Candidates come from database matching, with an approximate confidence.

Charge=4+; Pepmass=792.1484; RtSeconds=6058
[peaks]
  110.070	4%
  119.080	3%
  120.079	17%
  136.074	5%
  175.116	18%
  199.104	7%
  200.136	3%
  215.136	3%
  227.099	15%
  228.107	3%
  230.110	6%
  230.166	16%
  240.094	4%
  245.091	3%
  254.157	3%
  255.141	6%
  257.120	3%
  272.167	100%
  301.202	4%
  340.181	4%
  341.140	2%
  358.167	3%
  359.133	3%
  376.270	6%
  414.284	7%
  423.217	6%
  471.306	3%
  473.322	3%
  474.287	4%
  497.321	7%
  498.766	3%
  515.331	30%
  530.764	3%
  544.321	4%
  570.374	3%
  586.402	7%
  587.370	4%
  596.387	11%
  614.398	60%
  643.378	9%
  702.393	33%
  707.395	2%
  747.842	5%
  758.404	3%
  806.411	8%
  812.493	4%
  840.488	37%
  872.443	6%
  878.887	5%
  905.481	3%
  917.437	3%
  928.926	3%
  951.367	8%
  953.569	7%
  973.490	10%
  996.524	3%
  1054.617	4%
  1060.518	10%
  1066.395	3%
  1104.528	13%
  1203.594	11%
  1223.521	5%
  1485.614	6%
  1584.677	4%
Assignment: [TMT6plex]-ALTVPELTQQVFDAK[TMT6plex]N[Deamidated]MMAAC[Carbamidomethyl]DPR (strong, 90%)
PTMs: a TMT 6/10/11-plex tag on the N-terminus, a TMT 6/10/11-plex tag on K15, deamidation on N16 and carbamidomethylation on C21
Elemental formula: C131[13C]8H227N33[15N]2O42S3
From protein: Tubulin beta-5 chain (Tubb5, P99024)
Protein positions: 283-306
Protein's organism: Mus musculus
Precursor neutral mass: 3164.564 Da
Fragment ions:
y1: 175.12
y2: 272.17
y8: 951.37
y9: 1066.40
y11^2+: 747.84
y13^2+: 878.89
b1: 301.20
b2: 414.28
b3: 515.33
b4: 614.40
b6: 840.49
b7: 953.57
b8: 1054.62
y2-H2O: 254.16
y2-NH3: 255.14
b3-H2O: 497.32
b4-H2O: 596.39
a4: 586.40
a6: 812.49
internal-PE-CO: 199.10
internal-LT: 215.14
internal-PE: 227.10
internal-TQ: 230.11
internal-QQ: 257.12
internal-PEL: 340.18
internal-TQQ: 358.17
internal-DAK[TMT6plex]: 544.32
imm(F): 120.08
whole tag: 230.17

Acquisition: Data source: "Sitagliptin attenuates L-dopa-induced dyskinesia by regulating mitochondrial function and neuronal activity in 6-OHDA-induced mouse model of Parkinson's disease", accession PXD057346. This one is from Mus musculus. Sample details: run type: fraction series; material: striatum; mixed conditions: vehicle + L-dopa and sitagliptin + L-dopa; fraction: fraction 11. Enzyme: trypsin. Instrument and fragmentation method: Orbitrap Exploris 240, HCD.